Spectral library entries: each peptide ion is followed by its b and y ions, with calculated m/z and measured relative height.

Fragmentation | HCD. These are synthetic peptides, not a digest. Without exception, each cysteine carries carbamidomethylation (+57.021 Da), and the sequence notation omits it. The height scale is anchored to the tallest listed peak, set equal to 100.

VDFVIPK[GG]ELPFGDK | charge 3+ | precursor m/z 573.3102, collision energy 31
147.113 4 y1
215.103 14 b2
282.145 3 y5²⁺
319.161 4 y3
362.171 28 b3
461.239 8 b4
466.230 3 y4
524.277 2 y8²⁺
563.282 24 y5
572.803 100 y9²⁺
574.324 7 b5
629.346 20 y10²⁺
676.366 5 y6
752.414 1 y12²⁺
805.409 7 y7
1047.547 2 y8
1144.600 18 y9
1257.684 2 y10

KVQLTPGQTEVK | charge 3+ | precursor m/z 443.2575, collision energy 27
147.113 8 y1
228.171 3 b2
246.181 16 y2
285.684 19 b5²⁺
356.229 18 b3
375.224 3 y3
379.706 100 y7²⁺
430.230 3 y8²⁺
469.313 53 b4
476.271 17 y4
477.274 4 b9²⁺
570.361 23 b5
604.330 8 y5
661.352 25 y6
724.435 2 b7
758.404 71 y7

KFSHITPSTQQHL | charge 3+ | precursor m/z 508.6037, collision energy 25
250.634 2 b4²⁺
269.161 5 y2
307.176 13 b5²⁺
313.666 2 y5²⁺
357.700 92 b6²⁺
397.219 4 y3
405.709 100 y7²⁺
449.743 4 b8²⁺
456.233 28 y8²⁺
500.262 26 b4
525.278 3 y4
564.296 1 b10²⁺
581.304 2 y10²⁺
613.346 14 b5
624.820 2 y11²⁺
626.326 7 y5
628.325 2 b11²⁺
698.354 11 y12²⁺
713.358 9 y6
714.393 30 b6
810.410 70 y7
911.458 8 y8

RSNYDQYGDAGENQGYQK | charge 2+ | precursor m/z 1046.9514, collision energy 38
147.113 13 y1
244.140 4 b2
275.171 16 y2
358.183 7 b3
438.235 12 y3
495.256 27 y4
521.247 11 b4
550.226 4 b9²⁺
585.744 1 b10²⁺
623.315 5 y5
636.274 100 b5
735.798 2 b13²⁺
737.358 12 y6
764.332 29 b6
799.827 5 b14²⁺
828.338 5 b15²⁺
866.400 3 y7
923.422 5 y8
927.396 21 b7
984.417 14 b8
994.459 11 y9
1099.444 78 b9
1166.507 4 y11
1170.481 18 b10
1227.503 12 b11
1329.571 5 y12
1356.545 19 b12
1470.588 9 b13
1598.647 3 b14
1655.668 3 b15

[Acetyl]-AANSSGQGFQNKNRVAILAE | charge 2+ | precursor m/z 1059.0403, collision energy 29
148.060 5 y1
185.092 19 b2
219.098 13 y2
299.135 45 b3
332.182 10 y3
386.167 56 b4
445.266 6 y4
473.199 9 b5
530.221 6 b6
658.279 11 b7
715.301 37 b8
730.404 13 y13²⁺
751.858 40 b14²⁺
771.472 28 y7
794.434 8 y14²⁺
801.393 49 b15²⁺
822.944 46 y15²⁺
836.911 99 b16²⁺
862.369 10 b9
866.460 21 y16²⁺
885.515 47 y8
893.453 100 b17²⁺
909.977 27 y17²⁺
949.995 77 b18²⁺
966.998 27 y18²⁺
985.514 60 b19²⁺
1002.516 47 y19²⁺
1013.610 16 y9
1127.653 42 y10
1255.712 30 y11
1402.780 9 y12
1459.802 42 y13
1644.882 9 y15

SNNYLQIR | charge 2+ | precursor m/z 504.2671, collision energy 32
175.119 31 y1
202.082 54 b2
288.203 24 y2
316.125 12 b3
416.262 76 y3
479.188 5 b4
529.346 100 y4
692.409 63 y5
806.452 80 y6
920.495 2 y7

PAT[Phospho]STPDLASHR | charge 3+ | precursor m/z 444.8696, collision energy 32
156.593 4 y2²⁺
169.097 9 b2
175.119 28 y1
200.109 7 y3²⁺
235.627 9 y4²⁺
292.169 6 y5²⁺
312.178 12 y2
350.111 19 b3
398.209 17 y7²⁺
399.210 81 y3
437.143 2 b4
448.733 2 y8²⁺
470.247 100 y4
538.191 14 b5
583.331 39 y5
698.358 27 y6
750.271 30 b7
795.411 25 y7
896.458 2 y8
983.490 2 y9

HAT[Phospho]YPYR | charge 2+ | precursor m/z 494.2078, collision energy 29
175.119 20 y1
209.103 100 b2
338.182 1 y2
390.117 7 b3
435.235 28 y3
553.181 3 b4
598.298 49 y4
850.349 2 y6

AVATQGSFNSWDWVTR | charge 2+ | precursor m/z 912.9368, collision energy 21
171.113 18 b2
175.119 14 y1
242.150 23 b3
276.167 41 y2
343.198 27 b4
375.235 27 y3
471.256 32 b5
528.278 14 b6
561.314 27 y4
615.310 9 b7
676.341 27 y5
741.842 36 y12²⁺
762.378 14 b8
792.365 77 y13²⁺
827.884 73 y14²⁺
862.421 23 y6
876.421 14 b9
877.418 5 y15²⁺
949.453 32 y7
963.453 9 b10
1063.496 41 y8
1149.532 9 b11
1210.564 32 y9
1264.559 9 b12
1297.596 27 y10
1354.617 100 y11
1450.639 5 b13
1482.676 27 y12
1549.707 9 b14
1583.724 9 y13
1654.761 5 y14